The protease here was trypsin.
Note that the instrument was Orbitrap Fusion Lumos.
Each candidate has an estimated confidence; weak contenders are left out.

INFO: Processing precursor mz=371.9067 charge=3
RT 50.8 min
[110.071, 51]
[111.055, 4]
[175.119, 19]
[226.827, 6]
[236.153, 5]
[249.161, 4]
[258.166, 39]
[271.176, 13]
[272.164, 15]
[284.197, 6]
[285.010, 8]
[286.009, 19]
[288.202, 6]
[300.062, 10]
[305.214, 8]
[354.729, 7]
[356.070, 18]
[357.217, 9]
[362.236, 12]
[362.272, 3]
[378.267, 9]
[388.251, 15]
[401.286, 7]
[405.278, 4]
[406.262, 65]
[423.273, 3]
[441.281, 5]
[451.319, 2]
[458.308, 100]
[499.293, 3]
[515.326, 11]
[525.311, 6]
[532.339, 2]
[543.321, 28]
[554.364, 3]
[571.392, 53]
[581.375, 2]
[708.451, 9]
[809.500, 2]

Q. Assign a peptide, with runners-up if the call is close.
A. [+304.2071]-THLGLLR (prob. 99%)

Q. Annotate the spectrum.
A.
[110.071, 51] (Imm-H)
[111.055, 4] (unknown)
[175.119, 19] (y1)
[226.827, 6] (unknown)
[236.153, 5] (unknown)
[249.161, 4] (unknown)
[258.166, 39] (unknown)
[271.176, 13] (y2-NH3)
[272.164, 15] (b2 2+)
[284.197, 6] (internal LGL)
[285.010, 8] (unknown)
[286.009, 19] (unknown)
[288.202, 6] (y2)
[300.062, 10] (unknown)
[305.214, 8] (whole tag)
[354.729, 7] (y6 2+)
[356.070, 18] (unknown)
[357.217, 9] (b4 2+)
[362.236, 12] (unknown)
[362.272, 3] (unknown)
[378.267, 9] (a1)
[388.251, 15] (unknown)
[401.286, 7] (y3)
[405.278, 4] (unknown)
[406.262, 65] (b1)
[423.273, 3] (unknown)
[441.281, 5] (y4-NH3)
[451.319, 2] (unknown)
[458.308, 100] (y4)
[499.293, 3] (unknown)
[515.326, 11] (a2)
[525.311, 6] (b2-H2O)
[532.339, 2] (unknown)
[543.321, 28] (b2)
[554.364, 3] (y5-NH3)
[571.392, 53] (y5)
[581.375, 2] (unknown)
[708.451, 9] (y6)
[809.500, 2] (unknown)

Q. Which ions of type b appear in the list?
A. b1, b2 and b4.

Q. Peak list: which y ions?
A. y1, y2, y3, y4, y5 and y6.

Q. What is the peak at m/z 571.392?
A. The peak at m/z 571.392 comes from y5, that is, the last 5 residues (LGLLR), charge 1+.

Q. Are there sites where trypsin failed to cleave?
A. No missed sites.